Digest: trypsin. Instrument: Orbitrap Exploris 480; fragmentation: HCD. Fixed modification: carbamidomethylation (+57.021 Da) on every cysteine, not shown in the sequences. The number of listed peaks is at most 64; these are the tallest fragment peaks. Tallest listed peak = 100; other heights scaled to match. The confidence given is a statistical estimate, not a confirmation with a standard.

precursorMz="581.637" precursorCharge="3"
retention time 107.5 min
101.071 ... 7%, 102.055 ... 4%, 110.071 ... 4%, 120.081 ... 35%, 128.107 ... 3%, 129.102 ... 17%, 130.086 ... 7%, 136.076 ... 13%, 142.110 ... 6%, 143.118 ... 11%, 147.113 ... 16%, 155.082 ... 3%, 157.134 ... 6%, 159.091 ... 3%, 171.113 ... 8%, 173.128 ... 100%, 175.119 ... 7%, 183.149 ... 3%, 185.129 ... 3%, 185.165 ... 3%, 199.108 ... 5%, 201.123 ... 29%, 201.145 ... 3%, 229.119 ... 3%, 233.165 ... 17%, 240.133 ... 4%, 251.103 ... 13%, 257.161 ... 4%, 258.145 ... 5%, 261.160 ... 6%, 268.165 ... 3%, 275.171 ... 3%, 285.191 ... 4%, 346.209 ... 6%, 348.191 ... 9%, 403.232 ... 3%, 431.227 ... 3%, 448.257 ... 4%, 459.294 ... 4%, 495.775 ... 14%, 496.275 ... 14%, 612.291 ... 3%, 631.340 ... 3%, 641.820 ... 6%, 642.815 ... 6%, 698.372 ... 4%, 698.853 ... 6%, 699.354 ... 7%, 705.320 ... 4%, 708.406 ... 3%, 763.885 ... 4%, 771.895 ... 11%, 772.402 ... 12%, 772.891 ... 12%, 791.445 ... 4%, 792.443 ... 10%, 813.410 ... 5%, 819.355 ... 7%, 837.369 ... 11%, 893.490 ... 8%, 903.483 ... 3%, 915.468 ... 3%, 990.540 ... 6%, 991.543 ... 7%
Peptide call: SIFIYGPINQELAQK, carrying a sodium ion in place of a proton (+21.982 Da) at an undetermined site
Conf.: good
Fragment assignments:
101.071 ... 7% imm. Q, 102.055 ... 4% unassigned, 110.071 ... 4% unassigned, 120.081 ... 35% imm. F, 128.107 ... 3% unassigned, 129.102 ... 17% y1-18, 130.086 ... 7% y1-17, 136.076 ... 13% imm. Y, 142.110 ... 6% unassigned, 143.118 ... 11% unassigned, 147.113 ... 16% y1, 155.082 ... 3% GP internal, 157.134 ... 6% LA-28 internal, 159.091 ... 3% unassigned, 171.113 ... 8% unassigned, 173.128 ... 100% a2, 175.119 ... 7% unassigned, 183.149 ... 3% unassigned, 185.129 ... 3% LA internal, 185.165 ... 3% unassigned, 199.108 ... 5% unassigned, 201.123 ... 29% b2, 201.145 ... 3% unassigned, 229.119 ... 3% unassigned, 233.165 ... 17% IF-28 internal, 240.133 ... 4% unassigned, 251.103 ... 13% unassigned, 257.161 ... 4% y2-18, 258.145 ... 5% y2-17, 261.160 ... 6% IF internal, 268.165 ... 3% GPI internal, 275.171 ... 3% y2, 285.191 ... 4% unassigned, 346.209 ... 6% y3, 348.191 ... 9% b3, 403.232 ... 3% unassigned, 431.227 ... 3% IYGP internal, 448.257 ... 4% unassigned, 459.294 ... 4% y4, 495.775 ... 14% unassigned, 496.275 ... 14% unassigned, 612.291 ... 3% unassigned, 631.340 ... 3% unassigned, 641.820 ... 6% y11^2, 642.815 ... 6% unassigned, 698.372 ... 4% y12^2, 698.853 ... 6% unassigned, 699.354 ... 7% unassigned, 705.320 ... 4% unassigned, 708.406 ... 3% unassigned, 763.885 ... 4% unassigned, 771.895 ... 11% y13^2, 772.402 ... 12% y13^2 13C, 772.891 ... 12% unassigned, 791.445 ... 4% unassigned, 792.443 ... 10% unassigned, 813.410 ... 5% unassigned, 819.355 ... 7% unassigned, 837.369 ... 11% unassigned, 893.490 ... 8% unassigned, 903.483 ... 3% unassigned, 915.468 ... 3% unassigned, 990.540 ... 6% unassigned, 991.543 ... 7% unassigned